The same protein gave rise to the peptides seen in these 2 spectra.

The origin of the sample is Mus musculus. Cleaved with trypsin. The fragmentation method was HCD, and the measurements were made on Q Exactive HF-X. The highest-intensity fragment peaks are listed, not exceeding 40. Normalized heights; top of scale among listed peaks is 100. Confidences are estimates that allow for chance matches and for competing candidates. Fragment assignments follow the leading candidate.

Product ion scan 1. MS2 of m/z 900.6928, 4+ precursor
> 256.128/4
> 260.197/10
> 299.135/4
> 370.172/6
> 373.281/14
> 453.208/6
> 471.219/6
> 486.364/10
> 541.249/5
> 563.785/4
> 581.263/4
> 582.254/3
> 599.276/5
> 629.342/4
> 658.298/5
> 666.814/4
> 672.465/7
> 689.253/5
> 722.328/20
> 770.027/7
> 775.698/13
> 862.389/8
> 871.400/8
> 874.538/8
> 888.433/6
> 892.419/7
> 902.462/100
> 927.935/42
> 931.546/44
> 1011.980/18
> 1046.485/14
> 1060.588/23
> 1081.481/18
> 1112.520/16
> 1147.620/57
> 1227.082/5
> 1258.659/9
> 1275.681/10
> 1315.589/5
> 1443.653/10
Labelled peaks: y2 (260.197); y3 (373.281); y4 (486.364); y6 (672.465); y9 (931.546); y10 (1060.588); y11 (1147.620); y12 (1275.681); b10 (1081.481); b10++ (541.249); b12 (1315.589); b12++ (658.298); b13 (1443.653); b13++ (722.328); b16++ (871.400); b16+++ (581.263); b17++ (927.935); b19++ (1011.980); b21++ (1112.520); b22+++ (775.698); y12-NH3 (1258.659); y12-H2O++ (629.342); b16-H2O++ (862.389); b20-H2O++ (1046.485); internal-PAS (256.128); internal-PNS (299.135); internal-PASN (370.172); internal-PASNT (471.219); internal-PASNTQ (599.276)
Hits: {"DSDPHHHLAAPHQPNSLPASNTQSEGSDSVILLK": "99%"}

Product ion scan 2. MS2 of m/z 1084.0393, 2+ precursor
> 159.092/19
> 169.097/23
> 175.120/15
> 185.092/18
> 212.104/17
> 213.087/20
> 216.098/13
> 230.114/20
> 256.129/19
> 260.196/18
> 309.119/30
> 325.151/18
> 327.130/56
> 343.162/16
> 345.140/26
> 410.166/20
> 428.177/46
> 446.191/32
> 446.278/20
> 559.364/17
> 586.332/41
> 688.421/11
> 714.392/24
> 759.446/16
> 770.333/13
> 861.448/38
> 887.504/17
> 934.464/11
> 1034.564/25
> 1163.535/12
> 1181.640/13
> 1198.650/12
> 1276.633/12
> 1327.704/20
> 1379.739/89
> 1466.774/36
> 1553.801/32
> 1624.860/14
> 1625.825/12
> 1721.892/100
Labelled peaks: y2 (260.196); y3 (446.278); y4 (559.364); y6 (759.446); y7 (887.504); y8 (1034.564); y9 (1181.640); y11 (1379.739); y12 (1466.774); y13 (1553.801); y14 (1624.860); y15 (1721.892); y15++ (861.448); b3 (345.140); b4 (446.191); b3-H2O (327.130); b4-H2O (428.177); b8-H2O (770.333); internal-PA (169.097); internal-SP (185.092); internal-QT-H2O (212.104); internal-SQ (216.098); internal-QT (230.114); internal-PAS (256.129); internal-PASS (343.162); imm W (159.092)
Hits: {"ESQTPASSPTFFQAELWIK": "99%"}

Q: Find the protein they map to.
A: Sentrin-specific protease 1 (Senp1, P59110).

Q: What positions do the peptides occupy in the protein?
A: DSDPHHHLAAPHQPNSLPASNTQSEGSDSVILLK (285-318), ESQTPASSPTFFQAELWIK (321-339).

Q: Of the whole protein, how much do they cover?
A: That is 53 of 640 residues, so 8%.